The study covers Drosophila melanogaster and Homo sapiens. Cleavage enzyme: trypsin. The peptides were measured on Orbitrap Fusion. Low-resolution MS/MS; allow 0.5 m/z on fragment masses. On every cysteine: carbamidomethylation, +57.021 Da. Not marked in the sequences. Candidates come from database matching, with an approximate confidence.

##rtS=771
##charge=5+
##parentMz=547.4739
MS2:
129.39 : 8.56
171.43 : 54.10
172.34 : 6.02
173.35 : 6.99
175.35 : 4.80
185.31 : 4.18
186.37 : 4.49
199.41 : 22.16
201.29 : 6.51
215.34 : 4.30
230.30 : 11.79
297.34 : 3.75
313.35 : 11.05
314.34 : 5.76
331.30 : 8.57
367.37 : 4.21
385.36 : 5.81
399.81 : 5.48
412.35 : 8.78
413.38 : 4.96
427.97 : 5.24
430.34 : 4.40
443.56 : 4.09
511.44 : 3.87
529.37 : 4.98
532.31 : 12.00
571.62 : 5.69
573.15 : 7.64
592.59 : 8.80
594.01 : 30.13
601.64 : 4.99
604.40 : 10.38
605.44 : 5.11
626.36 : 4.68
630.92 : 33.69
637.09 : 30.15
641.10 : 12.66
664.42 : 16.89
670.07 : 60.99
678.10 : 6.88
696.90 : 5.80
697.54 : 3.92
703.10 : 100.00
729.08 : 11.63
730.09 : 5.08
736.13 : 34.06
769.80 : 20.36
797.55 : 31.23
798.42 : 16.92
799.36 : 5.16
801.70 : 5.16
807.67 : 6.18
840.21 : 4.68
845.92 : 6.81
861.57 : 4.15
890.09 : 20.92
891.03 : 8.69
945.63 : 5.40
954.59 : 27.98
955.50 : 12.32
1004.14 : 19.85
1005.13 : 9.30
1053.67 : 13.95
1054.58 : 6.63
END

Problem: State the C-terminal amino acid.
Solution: Arginine (R).

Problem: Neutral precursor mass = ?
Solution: Applying (m/z − 1.00728) × 5 yields 2732.333 Da.

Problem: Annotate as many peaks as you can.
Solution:
175.35: y1
604.40: y5
399.81: y7++
664.42: y11++
729.08: y12++
797.55: y13++
532.31: y13+++
861.57: y14++
890.09: y15++
594.01: y15+++
954.59: y16++
637.09: y16+++
1004.14: y17++
670.07: y17+++
1053.67: y18++
703.10: y18+++
736.13: y19+++
769.80: y20+++
199.41: b2
171.43: a2
605.44: y5 M+1

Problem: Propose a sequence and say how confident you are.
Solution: VVDNTVVVEGKHEEREDGHGMIQR
Match confidence: 0.99